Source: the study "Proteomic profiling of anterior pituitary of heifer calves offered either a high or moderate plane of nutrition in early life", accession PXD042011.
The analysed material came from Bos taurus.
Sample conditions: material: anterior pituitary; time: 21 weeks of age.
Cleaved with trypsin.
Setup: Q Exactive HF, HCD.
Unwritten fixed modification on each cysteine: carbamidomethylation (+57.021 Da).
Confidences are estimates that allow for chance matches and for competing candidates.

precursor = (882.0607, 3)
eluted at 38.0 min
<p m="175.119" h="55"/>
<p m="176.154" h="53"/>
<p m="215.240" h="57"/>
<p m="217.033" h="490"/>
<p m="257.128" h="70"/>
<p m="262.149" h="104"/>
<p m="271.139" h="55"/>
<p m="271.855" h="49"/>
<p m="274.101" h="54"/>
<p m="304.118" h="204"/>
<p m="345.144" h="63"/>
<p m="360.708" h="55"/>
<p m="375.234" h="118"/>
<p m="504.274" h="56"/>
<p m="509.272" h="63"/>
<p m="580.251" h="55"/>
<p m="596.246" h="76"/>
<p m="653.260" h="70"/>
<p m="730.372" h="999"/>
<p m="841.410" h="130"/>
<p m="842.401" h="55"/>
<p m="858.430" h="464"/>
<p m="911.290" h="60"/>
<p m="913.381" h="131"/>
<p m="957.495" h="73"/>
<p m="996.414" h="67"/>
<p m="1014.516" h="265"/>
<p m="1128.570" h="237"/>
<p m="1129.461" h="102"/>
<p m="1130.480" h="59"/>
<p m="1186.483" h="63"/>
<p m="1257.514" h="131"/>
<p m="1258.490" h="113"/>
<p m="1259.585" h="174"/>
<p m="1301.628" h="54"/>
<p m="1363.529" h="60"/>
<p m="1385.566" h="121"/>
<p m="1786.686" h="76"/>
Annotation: 175.119 y1, 262.149 y2, 271.139 internal NGV, 274.101 internal TDG, 375.234 y3, 504.274 y4, 596.246 b5, 653.260 b6, 730.372 y6, 841.410 y7-NH3, 858.430 y7, 913.381 b8, 957.495 y8, 996.414 b9-H2O, 1014.516 y9, 1128.570 y10, 1129.461 b10, 1186.483 b11, 1257.514 b12, 1259.585 y11, 1385.566 b13
Possible identities: {"DSQHQGPYTDGAQMNGVQPEEISR": "99%"}
Theoretical neutral mass: 2643.1620 Da | Backbone bonds with an ion: 16 of 23 | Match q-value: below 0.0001 | Protein's organism: Bos taurus | Neutral mass: 2643.160 Da | Residues whose order the peaks leave open: D1-Q5, P7-Y8, T9-D10, P19-E20